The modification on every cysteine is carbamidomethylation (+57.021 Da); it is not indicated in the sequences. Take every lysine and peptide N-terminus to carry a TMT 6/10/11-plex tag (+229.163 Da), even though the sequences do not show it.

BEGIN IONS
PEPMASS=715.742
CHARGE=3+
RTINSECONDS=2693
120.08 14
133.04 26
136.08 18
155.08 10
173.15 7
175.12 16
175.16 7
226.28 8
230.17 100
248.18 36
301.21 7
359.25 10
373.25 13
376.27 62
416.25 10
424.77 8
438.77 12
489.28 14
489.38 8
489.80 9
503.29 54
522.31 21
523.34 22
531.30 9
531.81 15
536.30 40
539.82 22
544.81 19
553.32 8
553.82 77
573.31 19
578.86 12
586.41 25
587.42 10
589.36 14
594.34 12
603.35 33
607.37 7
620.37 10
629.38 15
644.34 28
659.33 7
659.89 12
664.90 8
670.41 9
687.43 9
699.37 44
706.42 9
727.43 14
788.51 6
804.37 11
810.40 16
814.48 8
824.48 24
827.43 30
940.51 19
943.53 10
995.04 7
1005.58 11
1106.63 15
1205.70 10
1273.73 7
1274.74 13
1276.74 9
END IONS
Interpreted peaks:
y1 376.27
y2 536.30
y3 699.37
y4 827.43
y5 940.51
b1 587.42
b3²⁺ 373.25
b4²⁺ 438.77
b5 1005.58
b5²⁺ 503.29
b6 1106.63
b6²⁺ 553.82
b7 1205.70
b7²⁺ 603.35
b8²⁺ 659.89
y4-NH3 810.40
b6-H2O²⁺ 544.81
b7-H2O²⁺ 594.34
Imm-C(cam) 133.04
Imm-Y 136.08
intact tag 230.17
Proposed sequence: KSAMETVLQYCK (fairly confident, 90%)
PTMs: only the fixed ones
Formula: C86[13C]12H164N19[15N]3O26S2
Share of listed intensity explained: 54%
Bond coverage: 10 of 11
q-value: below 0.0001
From protein: Supervillin (SVIL, O95425)
Residues: 2081-2092
Organism: Homo sapiens
Precursor neutral mass: 2144.204 Da

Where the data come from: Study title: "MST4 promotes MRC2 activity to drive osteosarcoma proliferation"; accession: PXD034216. Sample from Homo sapiens. Sample conditions: strain: SaOS-2; material: osteosarcoma cells; tmt mix: MST4 overexpression and empty vector control, three replicates each. Digestion enzyme: trypsin. Instrument and fragmentation method: Orbitrap Fusion, HCD.